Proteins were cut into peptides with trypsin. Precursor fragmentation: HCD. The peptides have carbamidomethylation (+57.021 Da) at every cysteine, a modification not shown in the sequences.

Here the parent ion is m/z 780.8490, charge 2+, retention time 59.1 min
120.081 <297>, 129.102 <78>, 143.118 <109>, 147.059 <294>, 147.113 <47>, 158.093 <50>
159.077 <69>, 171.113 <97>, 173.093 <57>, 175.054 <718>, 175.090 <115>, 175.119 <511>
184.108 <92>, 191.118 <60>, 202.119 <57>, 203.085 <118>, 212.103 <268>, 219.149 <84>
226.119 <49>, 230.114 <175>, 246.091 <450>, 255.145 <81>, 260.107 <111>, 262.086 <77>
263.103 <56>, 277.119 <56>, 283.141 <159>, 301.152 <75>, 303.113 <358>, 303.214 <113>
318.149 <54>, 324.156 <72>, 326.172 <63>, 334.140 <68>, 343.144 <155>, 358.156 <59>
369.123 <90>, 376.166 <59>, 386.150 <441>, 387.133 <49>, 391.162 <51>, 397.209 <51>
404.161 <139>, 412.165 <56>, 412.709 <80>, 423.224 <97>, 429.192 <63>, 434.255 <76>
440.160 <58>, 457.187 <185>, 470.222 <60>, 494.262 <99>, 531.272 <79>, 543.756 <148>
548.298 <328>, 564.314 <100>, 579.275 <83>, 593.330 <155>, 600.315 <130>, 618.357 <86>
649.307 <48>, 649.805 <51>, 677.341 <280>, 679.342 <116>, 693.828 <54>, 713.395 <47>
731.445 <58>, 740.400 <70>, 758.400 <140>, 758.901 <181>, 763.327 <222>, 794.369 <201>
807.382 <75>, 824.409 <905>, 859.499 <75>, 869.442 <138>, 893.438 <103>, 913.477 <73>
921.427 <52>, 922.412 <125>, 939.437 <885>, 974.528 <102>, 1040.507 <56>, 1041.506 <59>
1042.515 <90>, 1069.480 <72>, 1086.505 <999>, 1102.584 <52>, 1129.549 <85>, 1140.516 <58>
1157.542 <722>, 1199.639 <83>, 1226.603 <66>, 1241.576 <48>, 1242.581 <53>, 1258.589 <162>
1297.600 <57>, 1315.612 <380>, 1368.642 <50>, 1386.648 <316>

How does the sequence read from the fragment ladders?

From precursor m/z 780.8490 and charge 2+, the neutral mass comes to 1559.683 Da.

Reading the y ions from the C-terminus, with water plus a proton (19.018) as the start:
y1 175.119: +156.101 = R
y2 303.214: +128.095 = K
y3 434.255: +131.041 = M
y4 548.298: +114.043 = N
y5 677.341: +129.043 = E
y6 824.409: +147.068 = F
y7 939.437: +115.028 = D
y8 1086.505: +147.068 = F
y9 1157.542: +71.037 = A
y10 1258.589: +101.047 = T
y11 1315.612: +57.023 = G
y12 1386.648: +71.036 = A
Going from the last y ion to the whole peptide (MH+): 174.04 = an unassigned stretch

b series | from N-terminus | start H+ (1.007):
b? 175.054: +174.047 = perhaps S + S
b? 246.091: +71.037 = A
b? 303.113: +57.022 = G
b? 404.161: +101.048 = T

These singly charged ions give only part of the sequence: [174.047]AGTAFDFENMKR.

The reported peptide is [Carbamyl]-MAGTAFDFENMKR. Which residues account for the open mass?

174.047: [Carbamyl]-M, 174.046 by calculation
Peptide mass: 1559.686 Da (calculated).

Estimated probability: 0.99
Peak annotations:
ion	m/z
F immonium	120.081
a1	147.059
y1-NH3	158.093
int(GT)	159.077
int(TA)	173.093
b1	175.054
y1	175.119
int(AGT-H2O)	212.103
int(AGT)	230.114
b2	246.091
int(FD)	263.103
int(FE)	277.119
int(AGTA)	301.152
b3	303.113
y2	303.214
int(AFD)	334.140
a4	376.166
b4-H2O	386.150
int(FEN)	391.162
b4	404.161
y6²⁺	412.709
y3	434.255
b5-H2O	457.187
y7²⁺	470.222
y4-NH3	531.272
y8²⁺	543.756
y4	548.298
y9²⁺	579.275
y11-H2O²⁺	649.307
y11-H2O²⁺+i	649.805
y5	677.341
y12²⁺	693.828
y6-NH3	807.382
y6	824.409
y7-H2O	921.427
y7-NH3	922.412
y7	939.437
y8-NH3	1069.480
y8	1086.505
y9-NH3	1140.516
y9	1157.542
y10	1258.589
y11-H2O	1297.600
y11	1315.612
y12-H2O	1368.642
y12	1386.648